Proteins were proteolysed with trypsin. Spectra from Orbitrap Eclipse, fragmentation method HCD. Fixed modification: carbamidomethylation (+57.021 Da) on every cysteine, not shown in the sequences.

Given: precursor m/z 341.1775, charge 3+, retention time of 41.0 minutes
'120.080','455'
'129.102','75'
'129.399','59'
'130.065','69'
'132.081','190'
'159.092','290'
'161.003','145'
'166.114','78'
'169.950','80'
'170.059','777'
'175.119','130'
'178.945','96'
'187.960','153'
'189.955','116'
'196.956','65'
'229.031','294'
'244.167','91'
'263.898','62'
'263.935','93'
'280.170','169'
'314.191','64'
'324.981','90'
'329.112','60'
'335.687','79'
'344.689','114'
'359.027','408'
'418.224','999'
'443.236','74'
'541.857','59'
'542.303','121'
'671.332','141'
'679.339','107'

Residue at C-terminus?
Arginine (R).

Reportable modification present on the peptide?
No, none.

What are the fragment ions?
175.119 = y1 +R, 166.114 = y2^2+ +R, 280.170 = y4^2+ +VE, 344.689 = y5^2+ +E, 418.224 = y6^2+ +F, 314.191 = y2-NH3, 443.236 = y3-NH3, 542.303 = y4-NH3, 335.687 = y5-H2O^2+, 120.080 = imm. F, 159.092 = imm. W

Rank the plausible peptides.
1. WFEVERR (0.99)

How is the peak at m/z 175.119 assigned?
m/z 175.119 is labelled y1, which refers to the last residue (R), charge 1+.

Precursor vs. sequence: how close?
The error is -3.4 ppm relative to the theoretical m/z of 341.1786.

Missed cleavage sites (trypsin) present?
1, C-terminal to R6.